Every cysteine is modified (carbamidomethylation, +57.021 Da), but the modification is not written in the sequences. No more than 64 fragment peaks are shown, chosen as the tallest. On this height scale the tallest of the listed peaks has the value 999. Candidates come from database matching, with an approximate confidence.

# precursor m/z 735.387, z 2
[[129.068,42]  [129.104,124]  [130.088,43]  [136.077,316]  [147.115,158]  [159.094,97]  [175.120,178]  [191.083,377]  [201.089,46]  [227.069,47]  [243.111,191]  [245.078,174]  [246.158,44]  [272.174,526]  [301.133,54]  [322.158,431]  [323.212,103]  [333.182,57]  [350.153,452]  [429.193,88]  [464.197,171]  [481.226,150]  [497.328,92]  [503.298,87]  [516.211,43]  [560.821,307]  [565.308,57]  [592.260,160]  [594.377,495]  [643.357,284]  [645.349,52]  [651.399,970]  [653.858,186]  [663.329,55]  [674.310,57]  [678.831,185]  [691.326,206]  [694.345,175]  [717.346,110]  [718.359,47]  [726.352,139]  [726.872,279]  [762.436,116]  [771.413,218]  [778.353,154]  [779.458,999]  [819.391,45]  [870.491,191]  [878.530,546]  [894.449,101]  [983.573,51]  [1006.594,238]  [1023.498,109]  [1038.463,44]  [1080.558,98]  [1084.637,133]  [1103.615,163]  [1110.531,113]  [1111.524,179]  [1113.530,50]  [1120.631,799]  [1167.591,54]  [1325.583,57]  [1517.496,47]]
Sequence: YWNQVQGPPKPR
Conf.: 0.99
Next best: -
Modified residues: none
Elemental formula: C68H100N20O17
Theoretical neutral mass: 1468.7575 Da
Intensity explained: 67%
Observed mass: 1468.759 Da
Annotated peaks:
  136.08 immonium Y
  159.09 immonium W
  175.12 y(1)
  243.11 internal-NQ
  272.17 y(2)
  301.13 internal-WN
  322.16 a(2)
  323.21 internal-PPK
  350.15 b(2)
  429.19 internal-WNQ
  464.20 b(3)
  497.33 y(4)
  560.82 y(10)++
  592.26 b(4)
  594.38 y(5)
  645.35 y(11)-NH3++
  651.40 y(6)
  653.86 y(11)++
  663.33 a(5)
  691.33 b(5)
  726.87 precursor-NH3++
  762.44 y(7)-NH3
  779.46 y(7)
  819.39 b(6)
  878.53 y(8)
  1006.59 y(9)
  1103.62 y(10)-NH3
  1120.63 y(10)

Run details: Species: Homo sapiens. The peptide ions were fragmented by HCD.